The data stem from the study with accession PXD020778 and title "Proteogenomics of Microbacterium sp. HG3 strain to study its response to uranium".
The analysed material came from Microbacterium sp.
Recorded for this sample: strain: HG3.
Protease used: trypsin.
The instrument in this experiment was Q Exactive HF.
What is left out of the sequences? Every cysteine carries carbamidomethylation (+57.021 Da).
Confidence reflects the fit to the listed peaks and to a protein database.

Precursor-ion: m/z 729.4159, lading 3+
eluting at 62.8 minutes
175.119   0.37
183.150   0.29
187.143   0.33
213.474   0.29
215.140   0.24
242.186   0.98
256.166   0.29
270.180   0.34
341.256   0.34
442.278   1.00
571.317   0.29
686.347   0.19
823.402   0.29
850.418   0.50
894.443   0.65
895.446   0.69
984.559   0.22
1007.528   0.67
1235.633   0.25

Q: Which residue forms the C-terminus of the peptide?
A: Arginine, symbol R.

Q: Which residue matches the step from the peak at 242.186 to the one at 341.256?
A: Taking the difference yields 99.070, in agreement with valine (V), residue mass 99.068.

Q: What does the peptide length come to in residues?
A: The peptide is 21 residues long.

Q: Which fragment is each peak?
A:
y1+ +R: 175.12
y4+ +PGI: 442.28
y5+ +E: 571.32
y6+ +D: 686.35
y7+ +H: 823.40
y8+ +A: 894.44
y9+ +I: 1007.53
y11+ +DI: 1235.63
b2+ +LK: 242.19
b3+ +V: 341.26
int. VGL: 270.18
y8+ M+1: 895.45

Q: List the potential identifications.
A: LKVGLVGGQVDIIAHDEPGIR (confidence 0.99)

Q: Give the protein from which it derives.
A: DUF4097 domain-containing protein (F6W70_11815, A0AAD3X0Q0, Microbacterium maritypicum), residues 23 to 43 (not unique: other genes encoding it, 1).

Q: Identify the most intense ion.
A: That peak, m/z 442.278, is y4+: the last 4 residues (PGIR), charge 1+.